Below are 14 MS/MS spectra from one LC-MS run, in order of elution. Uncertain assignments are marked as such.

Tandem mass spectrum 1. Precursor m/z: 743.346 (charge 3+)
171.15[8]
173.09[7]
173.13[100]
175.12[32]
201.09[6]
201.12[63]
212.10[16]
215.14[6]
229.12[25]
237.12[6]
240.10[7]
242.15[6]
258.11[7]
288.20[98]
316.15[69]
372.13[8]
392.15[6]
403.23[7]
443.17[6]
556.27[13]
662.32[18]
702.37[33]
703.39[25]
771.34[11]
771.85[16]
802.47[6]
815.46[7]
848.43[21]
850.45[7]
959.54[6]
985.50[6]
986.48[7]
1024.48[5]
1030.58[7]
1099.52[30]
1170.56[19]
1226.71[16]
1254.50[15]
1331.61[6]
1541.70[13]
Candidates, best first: {"SIDLEQPNC(+57.02)AGGHSVC(+57.02)VDLR picked at isotope +1": "90%"}
Chemical formula: C90H147N29O33S2 | From protein: Integrin alpha-7 (ITGA7, Q13683) | Stretches of unproven order: S1-I2, L4-Q6, P7-C9, S14-V15, C16-V17
Ion assignments: 175.12: y1; 288.20: y2; 403.23: y3; 662.32: y5; 848.43: y7; 985.50: y8; 1099.52: y10; 1170.56: y11; 1541.70: y14; 771.34: y14^2; 201.12: b2; 316.15: b3; 1024.48: y9-H2O; 173.13: a2; 212.10: int PN; 229.12: int ID; 240.10: int EQ-H2O; 258.11: int EQ; 372.13: int PNC(+57.02); 443.17: int PNC(+57.02)A

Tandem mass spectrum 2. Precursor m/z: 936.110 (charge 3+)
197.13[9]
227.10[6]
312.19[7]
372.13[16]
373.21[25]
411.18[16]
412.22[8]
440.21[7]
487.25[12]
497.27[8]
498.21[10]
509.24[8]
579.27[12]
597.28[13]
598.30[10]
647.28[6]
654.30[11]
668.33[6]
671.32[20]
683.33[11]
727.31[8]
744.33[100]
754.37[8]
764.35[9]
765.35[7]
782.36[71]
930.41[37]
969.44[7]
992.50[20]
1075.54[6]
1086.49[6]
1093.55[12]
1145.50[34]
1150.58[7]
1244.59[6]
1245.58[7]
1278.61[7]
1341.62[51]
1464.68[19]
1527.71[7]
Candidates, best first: {"C(+57.02)LHSVGQPLTGQGEPVSQWPC(+57.02)NPEK picked at isotope +1": "90%"}
Chemical formula: C120H185N35O39S2 | From protein: Phosphoenolpyruvate carboxykinase [GTP], mitochondrial (PCK2, Q16822) | Stretches of unproven order: C1-H3, P15-V16, S17-Q18, P23-K25
Ion assignments: 373.21: y3; 487.25: y4; 647.28: y5; 744.33: y6; 930.41: y7; 1145.50: y9; 1341.62: y11; 671.32: y11^2; 764.35: y13^2; 411.18: b3; 498.21: b4; 597.28: b5; 654.30: b6; 782.36: b7; 440.21: b8^2; 992.50: b9; 1093.55: b10; 1150.58: b11; 1278.61: b12; 668.33: b13^2; 1464.68: b14; 727.31: y6-NH3; 579.27: b5-H2O; 1075.54: b10-H2O; 754.37: a7; 197.13: int PV; 227.10: int EP; 312.19: int PLT; 372.13: int PC(+57.02)N; 412.22: int PVSQ; 497.27: int PLTGQ

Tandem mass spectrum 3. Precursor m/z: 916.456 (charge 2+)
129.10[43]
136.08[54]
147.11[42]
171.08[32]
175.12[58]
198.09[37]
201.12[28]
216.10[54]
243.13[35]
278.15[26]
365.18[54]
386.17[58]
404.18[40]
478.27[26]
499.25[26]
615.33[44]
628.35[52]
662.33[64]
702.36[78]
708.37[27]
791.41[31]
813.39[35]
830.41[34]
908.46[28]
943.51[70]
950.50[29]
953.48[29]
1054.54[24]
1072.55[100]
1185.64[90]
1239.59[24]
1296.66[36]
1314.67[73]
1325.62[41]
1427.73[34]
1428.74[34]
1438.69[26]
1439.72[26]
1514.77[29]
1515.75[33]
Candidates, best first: {"TSQSLEIELQSHLSMK picked at isotope +1": "90%"}
Chemical formula: C77H131N21O28S | From protein: Keratin, type I cytoskeletal 20 (KRT20, P35900) | Stretches of unproven order: T1-Q3
Ion assignments: 147.11: y1; 278.15: y2; 365.18: y3; 478.27: y4; 615.33: y5; 702.36: y6; 830.41: y7; 943.51: y8; 1072.55: y9; 1185.64: y10; 1314.67: y11; 1427.73: y12; 1514.77: y13; 404.18: b4; 129.10: y1-H2O; 813.39: y7-NH3; 1054.54: y9-H2O; 1296.66: y11-H2O; 171.08: b2-H2O; 386.17: b4-H2O; 499.25: b5-H2O; 198.09: int SQ-H2O; 201.12: int SL; 216.10: int SQ; 243.13: int LE; 1428.74: y12 iso1

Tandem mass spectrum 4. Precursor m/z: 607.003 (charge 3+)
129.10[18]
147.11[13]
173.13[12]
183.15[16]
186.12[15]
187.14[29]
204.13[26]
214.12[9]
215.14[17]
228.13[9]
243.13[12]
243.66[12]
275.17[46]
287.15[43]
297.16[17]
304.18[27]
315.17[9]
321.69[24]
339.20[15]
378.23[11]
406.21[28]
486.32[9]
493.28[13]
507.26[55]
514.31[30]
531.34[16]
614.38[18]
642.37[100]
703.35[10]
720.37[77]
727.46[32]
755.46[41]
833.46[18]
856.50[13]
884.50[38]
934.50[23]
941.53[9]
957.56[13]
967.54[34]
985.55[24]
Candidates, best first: {"FRPLQLETINVTMAGK picked at isotope +1": "90%"}
Chemical formula: C81H136N22O23S | From protein: ATP-dependent DNA helicase Q1 (RECQL, P46063) | Stretches of unproven order: F1-R2, P3-L4, N10-V11
Ion assignments: 147.11: y1; 204.13: y2; 275.17: y3; 406.21: y4; 507.26: y5; 720.37: y7; 833.46: y8; 934.50: y9; 304.18: b2; 514.31: b4; 642.37: b5; 321.69: b5^2; 755.46: b6; 378.23: b6^2; 884.50: b7; 985.55: b8; 493.28: b8^2; 129.10: y1-H2O; 186.12: y2-H2O; 703.35: y7-NH3; 287.15: b2-NH3; 967.54: b8-H2O; 486.32: a4; 614.38: a5; 727.46: a6; 856.50: a7; 187.14: int TI-CO; 214.12: int NV; 215.14: int TI; 228.13: int IN; 243.13: int LE; 297.16: int NVT-H2O; 315.17: int NVT; 339.20: int PLQ

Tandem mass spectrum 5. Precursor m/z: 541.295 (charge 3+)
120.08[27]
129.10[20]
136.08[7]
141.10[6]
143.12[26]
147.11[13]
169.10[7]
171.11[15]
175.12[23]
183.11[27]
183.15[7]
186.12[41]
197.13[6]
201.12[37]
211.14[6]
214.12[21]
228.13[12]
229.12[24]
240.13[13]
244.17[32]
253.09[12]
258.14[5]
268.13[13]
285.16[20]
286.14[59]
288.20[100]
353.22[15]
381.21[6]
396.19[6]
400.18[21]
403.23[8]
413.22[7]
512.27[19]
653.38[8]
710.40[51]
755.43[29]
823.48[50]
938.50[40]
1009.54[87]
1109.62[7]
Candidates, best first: {"IDGLNVADIGLHDLR picked at isotope +1": "90%"}
Chemical formula: C70H117N21O23 | From protein: ATP-binding cassette sub-family C member 3 (ABCC3, O15438) | Stretches of unproven order: I1-D2, L4-V6, L11-H12
Ion assignments: 175.12: y1; 288.20: y2; 403.23: y3; 653.38: y5; 710.40: y6; 823.48: y7; 938.50: y8; 1009.54: y9; 229.12: b2; 286.14: b3; 268.13: b3-H2O; 381.21: b4-H2O; 201.12: a2; 258.14: a3; 143.12: int GL-CO; 171.11: int GL; 186.12: int NV-CO; 214.12: int NV; 228.13: int LN; 253.09: int HD; 285.16: int GLN

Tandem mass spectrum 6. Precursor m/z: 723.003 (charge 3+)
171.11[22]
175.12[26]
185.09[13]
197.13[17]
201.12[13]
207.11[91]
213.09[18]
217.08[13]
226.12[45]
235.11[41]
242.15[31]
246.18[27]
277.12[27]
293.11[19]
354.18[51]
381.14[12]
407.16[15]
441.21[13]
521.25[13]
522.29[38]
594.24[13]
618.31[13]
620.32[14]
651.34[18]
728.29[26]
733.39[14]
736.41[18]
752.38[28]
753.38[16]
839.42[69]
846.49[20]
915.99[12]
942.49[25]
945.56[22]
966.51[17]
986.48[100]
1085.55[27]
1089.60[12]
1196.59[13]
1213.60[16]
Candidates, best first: {"AYYENSPQQVFSTEFEVK picked at isotope +1": "80%", "AYYENSPQ(+0.98)QVFSTEFEVK": "5%", "other": "15%"}
Deamidation and a 13C precursor both add about 1 Da.
From protein: Complement C3 (C3, P01024)
Ion assignments, taking the likeliest candidate: 246.18: y2; 522.29: y4; 651.34: y5; 752.38: y6; 839.42: y7; 986.48: y8; 1085.55: y9; 1213.60: y10; 235.11: b2; 728.29: b6; 1196.59: y10-NH3; 207.11: a2; 185.09: int SP; 226.12: int PQ; 277.12: int EF; 293.11: int YE; 354.18: int PQQ; 407.16: int YEN; 441.21: int SPQQ

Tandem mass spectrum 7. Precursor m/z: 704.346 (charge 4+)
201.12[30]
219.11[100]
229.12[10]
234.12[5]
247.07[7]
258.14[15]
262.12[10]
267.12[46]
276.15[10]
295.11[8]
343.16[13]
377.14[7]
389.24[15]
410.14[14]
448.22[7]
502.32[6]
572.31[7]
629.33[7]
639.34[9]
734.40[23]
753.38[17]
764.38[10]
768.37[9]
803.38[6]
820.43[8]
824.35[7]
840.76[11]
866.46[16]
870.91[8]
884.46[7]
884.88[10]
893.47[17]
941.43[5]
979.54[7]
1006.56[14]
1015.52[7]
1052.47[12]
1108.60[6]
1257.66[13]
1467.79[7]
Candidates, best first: {"YMDINFDFKGDPIGGHINNYLLEK picked at isotope +1": "90%"}
Chemical formula: C129H189N31O38S | From protein: Unconventional myosin-Id (MYO1D, O94832) | Stretches of unproven order: Y1-M2, N5-F6, D7-F8, G10-D11, P12-I13, N18-Y20, E23-K24
Ion assignments: 276.15: y2; 389.24: y3; 502.32: y4; 893.47: y7; 1006.56: y8; 572.31: y9^2; 1257.66: y11; 629.33: y11^2; 1467.79: y13; 734.40: y13^2; 820.43: y15^2; 884.46: y16^2; 1015.52: y18^2; 764.38: y20^3; 295.11: b2; 410.14: b3; 258.14: y2-H2O; 267.12: a2; 201.12: int DI-CO; 229.12: int DI; 234.12: int NF-CO; 247.07: int MD; 262.12: int NF; 343.16: int DIN; 377.14: int NFD; 448.22: int DFKG

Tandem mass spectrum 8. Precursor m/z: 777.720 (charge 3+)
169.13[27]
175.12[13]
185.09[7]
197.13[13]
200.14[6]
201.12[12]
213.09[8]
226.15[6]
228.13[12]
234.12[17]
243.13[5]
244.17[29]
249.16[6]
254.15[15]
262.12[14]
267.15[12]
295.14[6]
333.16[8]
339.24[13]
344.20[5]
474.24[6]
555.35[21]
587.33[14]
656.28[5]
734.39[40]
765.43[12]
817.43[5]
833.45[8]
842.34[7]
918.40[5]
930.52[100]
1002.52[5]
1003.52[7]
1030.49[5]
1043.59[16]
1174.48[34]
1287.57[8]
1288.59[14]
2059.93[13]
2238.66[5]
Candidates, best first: {"NFAADHFNQEILPVFLNANR picked at isotope +1": "80%", "NFAADHFN(+0.98)QEILPVFLNANR": "5%", "other": "15%"}
Deamidation and a 13C precursor both add about 1 Da.
From protein: Aspartate--tRNA ligase, mitochondrial (DARS2, Q6PI48)
Ion assignments, taking the likeliest candidate: 175.12: y1; 474.24: y4; 587.33: y5; 734.39: y6; 833.45: y7; 930.52: y8; 1043.59: y9; 262.12: b2; 333.16: b3; 656.28: b6; 1174.48: b10; 1287.57: b11; 234.12: a2; 169.13: int PV-CO; 197.13: int PV; 200.14: int LN-CO; 228.13: int LN; 243.13: int EI; 344.20: int PVF

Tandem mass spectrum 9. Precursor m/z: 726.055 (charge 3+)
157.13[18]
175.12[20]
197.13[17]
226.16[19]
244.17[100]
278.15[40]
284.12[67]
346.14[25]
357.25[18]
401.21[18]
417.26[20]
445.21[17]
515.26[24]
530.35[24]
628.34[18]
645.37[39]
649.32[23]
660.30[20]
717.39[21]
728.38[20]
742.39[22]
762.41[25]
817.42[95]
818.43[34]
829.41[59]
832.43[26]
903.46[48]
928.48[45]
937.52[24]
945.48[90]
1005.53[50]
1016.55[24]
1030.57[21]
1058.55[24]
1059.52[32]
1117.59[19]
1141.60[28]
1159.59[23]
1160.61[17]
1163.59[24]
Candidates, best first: {"RLFLDGDQLTLADC(+57.02)SLLPK picked at isotope +1": "90%"}
Chemical formula: C96H159N25O30S | From protein: Chloride intracellular channel protein 2 (CLIC2, O15247) | Stretches of unproven order: R1-F3, G6-D7, C14-L16, P18-K19
Ion assignments: 244.17: y2; 357.25: y3; 717.39: y6; 832.43: y7; 903.46: y8; 1016.55: y9; 1117.59: y10; 417.26: b3; 530.35: b4; 645.37: b5; 817.42: b7; 945.48: b8; 1058.55: b9; 1159.59: b10; 226.16: y2-H2O; 728.38: y13-H2O^2; 628.34: b5-NH3; 1141.60: b10-H2O; 1030.57: a9

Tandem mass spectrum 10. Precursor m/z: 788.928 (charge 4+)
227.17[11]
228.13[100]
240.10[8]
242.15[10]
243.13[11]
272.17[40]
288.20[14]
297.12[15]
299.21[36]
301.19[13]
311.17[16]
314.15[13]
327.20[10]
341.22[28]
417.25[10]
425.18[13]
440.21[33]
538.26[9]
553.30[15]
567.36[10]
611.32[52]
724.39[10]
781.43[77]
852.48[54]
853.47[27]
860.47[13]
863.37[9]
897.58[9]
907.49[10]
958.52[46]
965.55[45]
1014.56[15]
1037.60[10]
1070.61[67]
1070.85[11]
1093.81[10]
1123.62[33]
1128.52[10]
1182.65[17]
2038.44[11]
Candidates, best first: {"VGAVLEQGQLQNTLHAQ(+0.98)LQSALAGLGHEIR": "40%", "VGAVLEQGQLQNTLHAQLQ(+0.98)SALAGLGHEIR": "30%", "VGAVLEQGQLQNTLHAQLQSALAGLGHEIR picked at isotope +1": "10%", "other": "20%"}
Ion assignments, taking the likeliest candidate: 288.20: y2; 417.25: y3; 611.32: y5; 781.43: y7; 852.48: y8; 965.55: y9; 958.52: y18^2; 228.13: b3; 327.20: b4; 1123.62: b11; 553.30: y11-H2O^2; 299.21: a4; 242.15: int QL; 243.13: int LE; 314.15: int QGQ; 341.22: int GAVL

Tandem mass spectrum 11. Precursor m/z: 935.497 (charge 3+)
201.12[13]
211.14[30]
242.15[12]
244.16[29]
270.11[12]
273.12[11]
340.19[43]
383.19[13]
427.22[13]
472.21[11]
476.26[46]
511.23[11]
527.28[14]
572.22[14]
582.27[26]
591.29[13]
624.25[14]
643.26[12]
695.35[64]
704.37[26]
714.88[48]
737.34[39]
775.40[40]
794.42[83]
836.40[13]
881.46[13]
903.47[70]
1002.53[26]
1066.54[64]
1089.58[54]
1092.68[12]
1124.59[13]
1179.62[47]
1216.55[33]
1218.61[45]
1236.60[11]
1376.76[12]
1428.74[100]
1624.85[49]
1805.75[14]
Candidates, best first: {"MLHEALVSGQIPVPLESVQALDVAMR picked at isotope +1": "90%"}
Chemical formula: C123H207N33O37S2 | From protein: Protein argonaute-1 (AGO1, Q9UL18) | Stretches of unproven order: M1-E4, G9-Q10, P12-V13, P14-L15, V23-R26
Ion assignments: 476.26: y4; 591.29: y5; 704.37: y6; 775.40: y7; 903.47: y8; 1002.53: y9; 1089.58: y10; 1218.61: y11; 1428.74: y13; 714.88: y13^2; 1624.85: y15; 511.23: b4; 582.27: b5; 695.35: b6; 794.42: b7; 881.46: b8; 1066.54: b10; 1179.62: b11; 211.14: int IP; 242.15: int QI; 273.12: int SGQ; 340.19: int PLE; 427.22: int PLES

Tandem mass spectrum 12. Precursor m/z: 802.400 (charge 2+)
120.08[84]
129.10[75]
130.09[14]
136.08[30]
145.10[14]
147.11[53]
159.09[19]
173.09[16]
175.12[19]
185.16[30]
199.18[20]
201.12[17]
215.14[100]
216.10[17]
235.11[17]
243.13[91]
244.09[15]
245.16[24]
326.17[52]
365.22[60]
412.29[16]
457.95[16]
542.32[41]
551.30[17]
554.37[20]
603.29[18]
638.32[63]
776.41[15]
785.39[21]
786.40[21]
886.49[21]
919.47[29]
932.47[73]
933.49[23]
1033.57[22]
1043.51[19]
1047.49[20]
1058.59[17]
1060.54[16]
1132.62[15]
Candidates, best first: {"IETAQQFFSWFAK picked at isotope +1": "90%"}
Chemical formula: C78H107N17O20 | From protein: Conserved oligomeric Golgi complex subunit 3 (COG3, Q96JB2) | Stretches of unproven order: I1-E2, T3-Q5, F11-A12
Ion assignments: 147.11: y1; 365.22: y3; 551.30: y4; 638.32: y5; 785.39: y6; 932.47: y7; 1060.54: y8; 243.13: b2; 129.10: y1-H2O; 130.09: y1-NH3; 201.12: y2-NH3; 1043.51: y8-NH3; 326.17: b3-H2O; 215.14: a2; 145.10: int TA-CO; 173.09: int TA; 235.11: int FS; 120.08: imm(F); 159.09: imm(W); 786.40: y6 iso1

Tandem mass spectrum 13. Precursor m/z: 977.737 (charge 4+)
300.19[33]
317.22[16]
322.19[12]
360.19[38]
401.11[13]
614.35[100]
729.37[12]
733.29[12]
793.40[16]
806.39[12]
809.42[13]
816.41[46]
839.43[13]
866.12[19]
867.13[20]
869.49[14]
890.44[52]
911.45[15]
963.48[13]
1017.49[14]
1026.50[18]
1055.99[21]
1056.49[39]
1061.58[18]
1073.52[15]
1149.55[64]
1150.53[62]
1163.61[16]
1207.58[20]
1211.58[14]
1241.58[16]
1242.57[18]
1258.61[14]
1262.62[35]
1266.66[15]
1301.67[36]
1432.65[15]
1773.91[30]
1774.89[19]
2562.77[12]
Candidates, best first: {"SLVEYSQDVLAHPVSEEHLPDVSLIGEFSDPAELGK picked at isotope +1": "90%"}
Chemical formula: C174H268N42O60 | From protein: Protein Hook homolog 2 (HOOK2, Q96ED9) | Stretches of unproven order: S1-V3, E4-L19, P20-L24, G26-E27, P31-E33, L34-K36
Ion assignments: 317.22: y3; 614.35: y6; 729.37: y7; 816.41: y8; 963.48: y9; 1149.55: y11; 1262.62: y12; 1773.91: y17; 300.19: b3; 322.19: int LAH

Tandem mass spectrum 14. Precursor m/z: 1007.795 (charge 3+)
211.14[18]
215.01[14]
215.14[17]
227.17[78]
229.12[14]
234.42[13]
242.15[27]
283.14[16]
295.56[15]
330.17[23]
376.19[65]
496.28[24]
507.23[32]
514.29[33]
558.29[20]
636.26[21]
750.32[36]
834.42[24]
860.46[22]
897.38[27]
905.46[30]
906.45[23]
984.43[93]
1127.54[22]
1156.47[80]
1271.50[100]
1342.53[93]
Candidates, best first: {"LLASEIYDILQSSNMADGDSFNEMNSR picked at isotope +1": "90%"}
Chemical formula: C126H198N34O48S2 | From protein: Armadillo repeat-containing protein 1 (ARMC1, Q9NVT9) | Stretches of unproven order: A3-E5, I6-D8, I9-M15, G18-D19, N22-E23, N25-R27
Ion assignments: 376.19: y3; 507.23: y4; 750.32: y6; 897.38: y7; 984.43: y8; 1156.47: y10; 1271.50: y11; 636.26: y11^2; 1342.53: y12; 227.17: b2; 514.29: b5; 905.46: b8; 496.28: b5-H2O; 229.12: int DI; 242.15: int LQ; 330.17: int SEI

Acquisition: Sample source (organism): Homo sapiens. Recorded for this sample: material: colon mucosa biopsy; clinical group: rheumatoid arthritis, gastrointestinal healthy; method: label-free LC-MS/MS, Q Exactive Plus, positive DDA. For digestion, trypsin was used. Precursor fragmentation: HCD.